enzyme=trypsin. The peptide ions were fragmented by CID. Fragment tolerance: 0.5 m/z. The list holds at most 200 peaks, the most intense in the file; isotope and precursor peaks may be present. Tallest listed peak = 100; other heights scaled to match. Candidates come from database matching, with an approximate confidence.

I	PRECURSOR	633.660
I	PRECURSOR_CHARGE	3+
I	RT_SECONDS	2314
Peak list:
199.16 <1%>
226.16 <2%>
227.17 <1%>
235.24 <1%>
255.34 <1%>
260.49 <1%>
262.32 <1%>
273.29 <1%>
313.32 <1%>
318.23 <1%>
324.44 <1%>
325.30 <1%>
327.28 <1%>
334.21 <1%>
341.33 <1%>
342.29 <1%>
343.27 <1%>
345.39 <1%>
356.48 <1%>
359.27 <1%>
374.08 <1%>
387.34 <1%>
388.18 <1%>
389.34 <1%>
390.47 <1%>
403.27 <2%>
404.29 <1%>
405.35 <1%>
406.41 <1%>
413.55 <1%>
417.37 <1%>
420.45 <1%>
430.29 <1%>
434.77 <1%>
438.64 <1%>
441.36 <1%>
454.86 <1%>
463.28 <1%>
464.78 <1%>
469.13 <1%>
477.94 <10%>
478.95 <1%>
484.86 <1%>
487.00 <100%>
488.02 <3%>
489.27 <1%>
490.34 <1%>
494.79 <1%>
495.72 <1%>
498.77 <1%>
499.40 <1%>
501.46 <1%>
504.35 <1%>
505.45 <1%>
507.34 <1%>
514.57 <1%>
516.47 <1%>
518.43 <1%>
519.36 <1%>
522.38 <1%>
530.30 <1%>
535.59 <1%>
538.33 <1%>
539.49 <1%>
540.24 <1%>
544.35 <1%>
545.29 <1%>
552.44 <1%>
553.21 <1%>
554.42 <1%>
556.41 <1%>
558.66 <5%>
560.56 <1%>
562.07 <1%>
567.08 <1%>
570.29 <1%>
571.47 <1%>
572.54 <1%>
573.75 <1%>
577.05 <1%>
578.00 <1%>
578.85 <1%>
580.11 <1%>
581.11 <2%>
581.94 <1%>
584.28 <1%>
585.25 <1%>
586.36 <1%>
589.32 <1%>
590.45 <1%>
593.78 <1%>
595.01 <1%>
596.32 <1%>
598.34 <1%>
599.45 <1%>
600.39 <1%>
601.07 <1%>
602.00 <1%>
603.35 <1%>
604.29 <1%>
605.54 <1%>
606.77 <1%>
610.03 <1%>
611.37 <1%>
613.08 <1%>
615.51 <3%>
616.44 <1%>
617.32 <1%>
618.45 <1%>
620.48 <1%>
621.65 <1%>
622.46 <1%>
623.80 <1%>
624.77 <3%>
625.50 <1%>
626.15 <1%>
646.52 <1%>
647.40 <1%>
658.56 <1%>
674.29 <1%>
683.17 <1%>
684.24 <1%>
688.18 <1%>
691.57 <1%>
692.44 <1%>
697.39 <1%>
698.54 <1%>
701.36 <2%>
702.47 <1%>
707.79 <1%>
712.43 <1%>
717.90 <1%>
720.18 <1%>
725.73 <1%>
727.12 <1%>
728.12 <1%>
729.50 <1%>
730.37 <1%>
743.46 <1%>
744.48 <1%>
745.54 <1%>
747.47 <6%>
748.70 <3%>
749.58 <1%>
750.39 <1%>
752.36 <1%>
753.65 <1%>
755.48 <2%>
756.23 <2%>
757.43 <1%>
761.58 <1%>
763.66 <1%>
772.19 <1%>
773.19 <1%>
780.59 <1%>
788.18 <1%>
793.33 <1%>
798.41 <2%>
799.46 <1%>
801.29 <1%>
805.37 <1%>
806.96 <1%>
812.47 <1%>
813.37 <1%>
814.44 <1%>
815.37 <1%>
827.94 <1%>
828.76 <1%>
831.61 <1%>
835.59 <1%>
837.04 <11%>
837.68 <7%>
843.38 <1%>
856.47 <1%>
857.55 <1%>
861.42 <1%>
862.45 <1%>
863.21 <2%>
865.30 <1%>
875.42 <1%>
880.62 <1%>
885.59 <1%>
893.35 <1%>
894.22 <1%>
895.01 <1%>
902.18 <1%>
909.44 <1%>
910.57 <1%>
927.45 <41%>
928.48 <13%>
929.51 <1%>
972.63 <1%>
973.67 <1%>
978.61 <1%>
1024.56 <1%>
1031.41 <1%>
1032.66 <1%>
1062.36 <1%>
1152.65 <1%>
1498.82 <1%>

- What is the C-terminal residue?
  Arginine (R)

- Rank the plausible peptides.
  ILYGHIDDPKTQDIDR, very strong

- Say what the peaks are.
  403.27 → y(3)
404.29 → y(3) M+1
477.94 → y(8)-H2O++
487.00 → y(8)++
558.66 → y(14)+++
747.47 → y(6)
837.04 → y(14)++
863.21 → b(15)++
927.45 → b(8)
928.48 → b(8) M+1

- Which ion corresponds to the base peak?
  At m/z 487.00 the ion is y(8)++, which denotes the last 8 residues (PKTQDIDR), charge 2+.

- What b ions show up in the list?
  b8 and b15.

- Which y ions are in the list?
  y3, y6, y8 and y14.

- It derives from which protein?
  Aconitate hydratase, mitochondrial (A0A8W8JSN8), residues 70 to 85.